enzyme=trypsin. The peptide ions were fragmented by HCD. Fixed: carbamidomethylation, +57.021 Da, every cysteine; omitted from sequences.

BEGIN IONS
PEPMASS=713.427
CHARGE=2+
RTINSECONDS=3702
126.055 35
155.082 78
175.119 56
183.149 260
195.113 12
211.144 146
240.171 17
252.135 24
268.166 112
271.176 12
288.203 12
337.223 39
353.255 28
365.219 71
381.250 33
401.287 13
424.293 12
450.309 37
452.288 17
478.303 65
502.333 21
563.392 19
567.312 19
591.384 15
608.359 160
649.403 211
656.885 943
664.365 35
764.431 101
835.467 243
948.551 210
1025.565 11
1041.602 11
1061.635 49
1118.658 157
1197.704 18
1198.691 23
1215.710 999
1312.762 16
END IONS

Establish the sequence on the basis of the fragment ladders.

The neutral mass calculated from the precursor m/z 713.427 and charge 2+ is 1424.839 Da.

Series: y; read from: C-terminus; start: water plus a proton (19.018):
y1 175.119: +156.101 = R
y2 288.203: +113.084 = L/I
y3 401.287: +113.084 = L/I
y4 502.333: +101.046 = T
y5 649.403: +147.070 = F
y6 764.431: +115.028 = a mass that would fit D
y7 835.467: +71.036 = A
y8 948.551: +113.084 = L/I
y9 1061.635: +113.084 = L/I
y10 1118.658: +57.023 = G
y11 1215.710: +97.052 = P
y12 1312.762: +97.052 = P
Difference between MH+ and the last y ion: 113.08 = L/I

The b series is read from the N-terminus and starts from a proton (1.007):
b2 211.144: +210.137 = tentatively L/I + P, order unknown
b4 365.219: +154.075 = tentatively G + P, order unknown
b5 478.303: +113.084 = L/I
b6 591.384: +113.081 = L/I
b? 1025.565: +434.181 = an unassigned stretch
From the last b ion to the whole peptide (MH+, less water): 382.27 = an unassigned stretch

Putting the steps together: LPPGLLA[gap 115.028]FTLLR. This is not a full sequence. Leu and Ile weigh the same, so both are written L.

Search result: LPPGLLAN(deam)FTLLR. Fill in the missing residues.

N(deam) accounts for the 115.028 gap (calc. 115.027).
Peptide mass: 1424.839 Da (calculated).

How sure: near certain, 99%
Fragment assignments: 1215.710 -> y11+ | 656.885 -> y12++ | 183.149 -> a2+ | 835.467 -> y7+ | 649.403 -> y5+ | 948.551 -> y8+ | 608.359 -> y11++ | 1118.658 -> y10+ | 211.144 -> b2+ | 268.166 -> int. PGL | 764.431 -> y6+ | 155.082 -> int. PG | 365.219 -> b4+ | 478.303 -> b5+ | 175.119 -> y1+ | 1061.635 -> y9+ | 337.223 -> a4+ | 450.309 -> a5+ | 381.250 -> int. PGLL | 252.135 -> int. PPG | 1198.691 -> y11-NH3+ | 502.333 -> y4+ | 567.312 -> int. PGLLAN(deam) | 563.392 -> a6+ | 1197.704 -> y11-H2O+ | 452.288 -> int. PGLLA | 1312.762 -> y12+ | 591.384 -> b6+ | 401.287 -> y3+ | 195.113 -> int. PP | 288.203 -> y2+ | 271.176 -> y2-NH3+ | 1025.565 -> b10+